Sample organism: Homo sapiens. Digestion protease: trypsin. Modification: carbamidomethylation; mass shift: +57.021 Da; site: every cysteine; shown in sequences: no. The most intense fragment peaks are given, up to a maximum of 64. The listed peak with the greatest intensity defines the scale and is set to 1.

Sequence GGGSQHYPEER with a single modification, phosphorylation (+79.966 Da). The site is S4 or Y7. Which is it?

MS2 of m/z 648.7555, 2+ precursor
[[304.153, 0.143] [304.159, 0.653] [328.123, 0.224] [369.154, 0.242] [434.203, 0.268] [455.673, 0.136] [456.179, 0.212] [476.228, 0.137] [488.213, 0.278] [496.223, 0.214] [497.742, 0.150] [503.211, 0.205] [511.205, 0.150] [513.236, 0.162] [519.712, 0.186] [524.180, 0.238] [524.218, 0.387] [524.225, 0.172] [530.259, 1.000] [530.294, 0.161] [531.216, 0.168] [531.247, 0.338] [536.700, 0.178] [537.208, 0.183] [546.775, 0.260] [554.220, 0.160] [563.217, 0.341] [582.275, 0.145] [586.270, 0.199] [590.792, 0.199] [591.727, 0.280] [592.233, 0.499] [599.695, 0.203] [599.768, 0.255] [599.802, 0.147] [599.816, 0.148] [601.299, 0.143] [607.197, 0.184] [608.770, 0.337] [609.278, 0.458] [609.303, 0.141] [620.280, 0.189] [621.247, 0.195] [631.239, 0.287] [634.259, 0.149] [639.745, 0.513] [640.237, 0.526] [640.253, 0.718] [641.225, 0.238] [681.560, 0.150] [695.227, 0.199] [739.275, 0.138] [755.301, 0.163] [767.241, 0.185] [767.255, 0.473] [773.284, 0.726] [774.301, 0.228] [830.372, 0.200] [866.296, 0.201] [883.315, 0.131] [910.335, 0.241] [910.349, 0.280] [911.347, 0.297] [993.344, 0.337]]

It is Y7, and not S4, that fits b6 at 524.218, y5 at 773.284 and y6 at 910.349. The modification is placed on Y7, which gives GGGSQHY(ph)PEER.

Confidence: near certain, 99%
Explained peaks: 304.16: y2 | 369.15: b5-H2O | 455.67: y6^2 | 496.22: a6 | 513.24: y4-NH3 | 519.71: y7^2 | 524.22: b6 | 530.26: y4 | 554.22: y8-H2O^2 | 563.22: y8^2 | 591.73: y9^2 | 599.77: parent-H3PO4^2 | 639.75: parent-H2O^2 | 640.24: parent-NH3^2 | 767.26: b7 | 773.28: y5 | 910.35: y6 | 911.35: y6 M+1 | 993.34: b9